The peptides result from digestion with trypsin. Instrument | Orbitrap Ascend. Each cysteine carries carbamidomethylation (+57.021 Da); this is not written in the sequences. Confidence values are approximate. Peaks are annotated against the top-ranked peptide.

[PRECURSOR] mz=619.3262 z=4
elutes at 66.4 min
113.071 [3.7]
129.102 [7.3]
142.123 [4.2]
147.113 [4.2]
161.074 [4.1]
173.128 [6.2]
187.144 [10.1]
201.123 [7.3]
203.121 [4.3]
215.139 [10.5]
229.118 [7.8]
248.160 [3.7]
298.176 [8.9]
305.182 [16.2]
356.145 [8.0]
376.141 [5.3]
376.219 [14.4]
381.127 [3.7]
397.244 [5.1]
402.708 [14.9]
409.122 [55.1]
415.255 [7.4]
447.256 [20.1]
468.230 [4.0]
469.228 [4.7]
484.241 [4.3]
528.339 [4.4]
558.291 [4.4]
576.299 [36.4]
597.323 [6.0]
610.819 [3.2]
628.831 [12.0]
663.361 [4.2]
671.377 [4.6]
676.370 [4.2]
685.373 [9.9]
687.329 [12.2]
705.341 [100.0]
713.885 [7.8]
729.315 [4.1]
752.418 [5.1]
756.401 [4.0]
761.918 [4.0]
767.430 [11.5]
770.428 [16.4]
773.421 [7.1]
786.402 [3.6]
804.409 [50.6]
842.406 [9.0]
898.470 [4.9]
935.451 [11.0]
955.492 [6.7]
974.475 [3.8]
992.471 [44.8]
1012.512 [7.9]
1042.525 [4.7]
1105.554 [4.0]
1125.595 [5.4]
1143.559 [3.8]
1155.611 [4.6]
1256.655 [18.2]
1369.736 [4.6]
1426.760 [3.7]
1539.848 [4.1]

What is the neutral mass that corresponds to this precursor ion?
The m/z less the proton mass (1.00728), all multiplied by 4, is 2473.276 Da.

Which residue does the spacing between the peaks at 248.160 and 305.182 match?
Difference 57.022, in line with glycine (G) (residue mass 57.021).

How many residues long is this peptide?
It contains 23 residues.

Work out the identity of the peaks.
147.113 [y1 +K], 248.160 [y2 +T], 305.182 [y3 +G], 376.219 [y4 +A], 447.256 [y5 +A], 576.299 [y6 +E], 705.341 [y7 +E], 804.409 [y8 +V], 402.708 [y8++], 935.451 [y9 +M], 468.230 [y9++], 992.471 [y10 +G], 1105.554 [y11 +L], 215.139 [b2 +IT], 415.255 [b4 +TV], 528.339 [b5 +L], 773.421 [b7 +NM], 1256.655 [b11], 628.831 [b11++], 1369.736 [b12 +I], 685.373 [b12++], 1539.848 [b14 +LG], 770.428 [b14++], 129.102 [y1-H2O], 558.291 [y6-H2O], 687.329 [y7-H2O], 786.402 [y8-H2O], 298.176 [b3-H2O], 397.244 [b4-H2O], 756.401 [b7-NH3], 676.370 [b12-H2O++], 761.918 [b14-NH3++], 187.144 [a2], 173.128 [TV-CO internal], 201.123 [TV internal], 229.118 [VE internal], 356.145 [PEE internal], 469.228 [PEEI internal], 484.241 [KPEE internal]

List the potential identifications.
1. ITTVLNMKPEEILGMVEEAAGTK | confident